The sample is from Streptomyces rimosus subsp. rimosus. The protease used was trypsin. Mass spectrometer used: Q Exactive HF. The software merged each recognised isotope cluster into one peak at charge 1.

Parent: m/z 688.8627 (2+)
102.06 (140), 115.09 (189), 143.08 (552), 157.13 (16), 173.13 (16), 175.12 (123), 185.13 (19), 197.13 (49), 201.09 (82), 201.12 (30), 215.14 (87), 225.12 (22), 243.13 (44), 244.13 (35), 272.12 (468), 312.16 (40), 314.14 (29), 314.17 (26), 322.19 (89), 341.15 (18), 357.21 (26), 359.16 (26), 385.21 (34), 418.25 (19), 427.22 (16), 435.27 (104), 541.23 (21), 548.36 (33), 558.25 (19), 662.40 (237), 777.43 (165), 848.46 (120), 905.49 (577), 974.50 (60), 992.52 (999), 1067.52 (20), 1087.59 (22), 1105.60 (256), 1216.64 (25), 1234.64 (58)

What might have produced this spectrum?
1. AAELSGADNILFR: 99%

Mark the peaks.
y9 992.52; y8 905.49; b2 143.08; b3 272.12; y10 1105.60; y5 662.40; a2 115.09; y6 777.43; imm. E 102.06; y1 175.12; y7 848.46; y3 435.27; y2 322.19; int EL-CO 215.14; int AE 201.09; y9-H2O 974.50; y11 1234.64; int EL 243.13; a3 244.13; b4 385.21; y4 548.36; int LS 201.12; int AEL 314.17; a4 357.21; y11-H2O 1216.64; y10-H2O 1087.59; int EL-H2O 225.12; y3-NH3 418.25; int LS-CO 173.13

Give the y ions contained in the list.
y1, y2, y3, y4, y5, y6, y7, y8, y9, y10 and y11.

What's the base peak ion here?
The signal at m/z 992.52 is annotated y9: the last 9 residues (SGADNILFR), charge 1+.